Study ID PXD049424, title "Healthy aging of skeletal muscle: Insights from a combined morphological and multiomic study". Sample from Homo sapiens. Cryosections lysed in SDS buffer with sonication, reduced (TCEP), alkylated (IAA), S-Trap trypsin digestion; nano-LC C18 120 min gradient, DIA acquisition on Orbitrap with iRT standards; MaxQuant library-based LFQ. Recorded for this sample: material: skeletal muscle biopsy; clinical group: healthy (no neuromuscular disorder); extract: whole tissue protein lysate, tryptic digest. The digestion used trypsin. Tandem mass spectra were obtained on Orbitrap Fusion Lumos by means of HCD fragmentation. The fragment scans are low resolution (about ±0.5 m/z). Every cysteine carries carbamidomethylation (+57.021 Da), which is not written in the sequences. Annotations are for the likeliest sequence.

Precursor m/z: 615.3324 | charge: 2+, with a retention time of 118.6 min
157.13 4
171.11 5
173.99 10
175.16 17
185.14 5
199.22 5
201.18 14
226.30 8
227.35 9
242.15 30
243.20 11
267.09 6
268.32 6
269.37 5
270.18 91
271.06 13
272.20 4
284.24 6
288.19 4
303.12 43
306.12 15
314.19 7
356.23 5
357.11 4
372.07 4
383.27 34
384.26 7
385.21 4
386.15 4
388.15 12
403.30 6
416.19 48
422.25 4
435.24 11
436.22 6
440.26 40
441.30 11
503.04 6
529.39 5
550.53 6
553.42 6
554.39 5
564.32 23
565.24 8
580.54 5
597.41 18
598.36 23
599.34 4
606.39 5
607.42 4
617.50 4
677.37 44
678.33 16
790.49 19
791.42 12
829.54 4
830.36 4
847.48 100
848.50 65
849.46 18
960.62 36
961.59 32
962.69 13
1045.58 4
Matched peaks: 175.16: y1 +R, 306.12: y2 +M, 435.24: y3 +E, 564.32: y4 +E, 677.37: y5 +L, 790.49: y6 +L, 847.48: y7 +G, 960.62: y8 +L, 270.18: b3 +(+27.99)-AGL, 383.27: b4 +L, 440.26: b5 +G, 553.42: b6 +L, 288.19: y2-H2O, 829.54: y7-H2O, 422.25: b5-H2O, 242.15: a3, 606.39: prec-H2O++, 384.26: b4 M+1, 441.30: b5 M+1, 565.24: y4 M+1, 678.33: y5 M+1, 791.42: y6 M+1, 848.50: y7 M+1
Candidate: (+27.99)-AGLLGLLEEMR
Probability correct: 0.85
Molecular formula: C53H92N14O17S
Precursor mass error: +1.4 ppm
Intensity explained: 60%
Bonds covered: 8 of 10
Observed mass: 1228.650 Da
Residues whose order the peaks leave open: A1-L3